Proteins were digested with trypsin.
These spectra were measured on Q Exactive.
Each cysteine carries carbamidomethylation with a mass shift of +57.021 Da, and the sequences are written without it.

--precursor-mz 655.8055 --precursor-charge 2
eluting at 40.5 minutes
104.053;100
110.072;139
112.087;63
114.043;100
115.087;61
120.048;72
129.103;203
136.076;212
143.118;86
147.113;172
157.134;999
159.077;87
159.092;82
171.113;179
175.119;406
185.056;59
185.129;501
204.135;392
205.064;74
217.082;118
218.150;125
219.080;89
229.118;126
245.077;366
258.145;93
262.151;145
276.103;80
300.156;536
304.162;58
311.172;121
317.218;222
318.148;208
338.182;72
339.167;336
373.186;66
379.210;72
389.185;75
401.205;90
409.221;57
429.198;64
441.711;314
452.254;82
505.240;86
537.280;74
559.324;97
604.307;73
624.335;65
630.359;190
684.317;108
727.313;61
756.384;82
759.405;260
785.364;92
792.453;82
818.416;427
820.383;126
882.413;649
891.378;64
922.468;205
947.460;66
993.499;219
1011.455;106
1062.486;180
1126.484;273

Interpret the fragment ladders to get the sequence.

The precursor ion (m/z 655.8055, charge 2+) has a neutral mass of 1309.596 Da.

In the y series, reading runs from the C-terminus and begins at water plus a proton (19.018):
y1 175.119: +156.101 = R
y2 338.182: +163.063 = Y
y3 409.221: +71.039 = A
y4 537.280: +128.059 = Q
y5 684.317: +147.037 = M(+15.99)
y6 785.364: +101.047 = T
y7 882.413: +97.049 = P
y8 1011.455: +129.042 = E
y9 1126.484: +115.029 = D
From the last y ion up to MH+: 184.12 = a mass that would fit A + L/I

Reading the b ions from the N-terminus, with a proton (1.007) as the start:
b2 185.129: +184.122 = a mass that would fit A + L/I
b3 300.156: +115.027 = D
b4 429.198: +129.042 = E

Combined: [gap 184.122]DEPTM(ox)QAYR. These steps give only the mass of each gap.

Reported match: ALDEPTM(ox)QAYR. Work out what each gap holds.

AL weighs 184.121, for the gap of 184.122.
Peptide mass: 1309.597 Da (calculated).

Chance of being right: 0.99
Fragment matches:
104.053,immonium M
112.087,immonium R-NH3
136.076,immonium Y
157.134,a2
175.119,y1
185.129,b2
217.082,internal DE-CO
229.118,internal LD
245.077,internal DE
276.103,internal M(ox)Q
300.156,b3
338.182,y2
401.205,a4
409.221,y3
429.198,b4
441.711,y7++
537.280,y4
684.317,y5
785.364,y6
818.416,y7-CH4SO
882.413,y7
947.460,y8-CH4SO
1011.455,y8
1062.486,y9-CH4SO
1126.484,y9
Probably mixed in: LGM(ox)AYEAGNAVAK (2+), giving y1 147.113, b2 171.113, y2 218.150, y3 317.218, b3 318.148, b4 389.185, y6 559.324, y7 630.359, y8 759.405, y9 922.468, y10 993.499